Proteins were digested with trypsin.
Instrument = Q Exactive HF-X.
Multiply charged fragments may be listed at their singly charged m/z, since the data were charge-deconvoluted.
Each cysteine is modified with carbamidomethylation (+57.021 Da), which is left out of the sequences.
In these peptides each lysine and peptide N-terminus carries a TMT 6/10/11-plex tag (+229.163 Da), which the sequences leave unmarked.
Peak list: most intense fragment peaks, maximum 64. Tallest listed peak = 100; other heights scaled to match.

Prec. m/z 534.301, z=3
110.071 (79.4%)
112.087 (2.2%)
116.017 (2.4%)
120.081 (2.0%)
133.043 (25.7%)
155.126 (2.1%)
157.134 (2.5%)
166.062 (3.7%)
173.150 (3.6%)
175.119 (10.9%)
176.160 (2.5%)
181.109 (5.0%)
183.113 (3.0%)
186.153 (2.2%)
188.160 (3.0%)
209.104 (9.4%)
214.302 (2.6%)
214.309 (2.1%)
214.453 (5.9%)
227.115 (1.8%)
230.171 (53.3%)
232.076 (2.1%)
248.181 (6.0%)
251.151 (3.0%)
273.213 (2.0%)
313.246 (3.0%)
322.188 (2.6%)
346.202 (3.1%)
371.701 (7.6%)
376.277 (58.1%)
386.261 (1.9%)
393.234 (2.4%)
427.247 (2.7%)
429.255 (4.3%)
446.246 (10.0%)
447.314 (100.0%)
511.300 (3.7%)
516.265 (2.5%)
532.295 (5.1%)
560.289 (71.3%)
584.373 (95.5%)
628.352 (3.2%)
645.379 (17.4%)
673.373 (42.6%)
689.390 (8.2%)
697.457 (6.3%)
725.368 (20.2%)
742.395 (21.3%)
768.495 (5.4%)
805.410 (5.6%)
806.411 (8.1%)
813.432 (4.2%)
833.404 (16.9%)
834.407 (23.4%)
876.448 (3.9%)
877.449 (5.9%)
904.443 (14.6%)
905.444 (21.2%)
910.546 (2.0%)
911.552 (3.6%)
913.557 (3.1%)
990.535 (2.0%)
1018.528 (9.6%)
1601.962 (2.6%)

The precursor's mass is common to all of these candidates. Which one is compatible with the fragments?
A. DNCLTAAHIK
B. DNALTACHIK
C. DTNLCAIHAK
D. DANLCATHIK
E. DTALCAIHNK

C

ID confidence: 99%
Matched peaks: 110.07 [imm H], 133.04 [imm C(cam)], 181.11 [int(HA-CO)], 209.10 [int(HA)], 230.17 [cleaved tag], 232.08 [int(CA)], 251.15 [int(IH)], 322.19 [int(AIH)], 376.28 [y(1)], 446.25 [b(2)], 447.31 [y(2)], 532.30 [a(3)], 560.29 [b(3)], 584.37 [y(3)], 645.38 [a(4)], 673.37 [b(4)], 697.46 [y(4)], 768.50 [y(5)], 805.41 [a(5)], 833.40 [b(5)], 876.45 [a(6)], 904.44 [b(6)]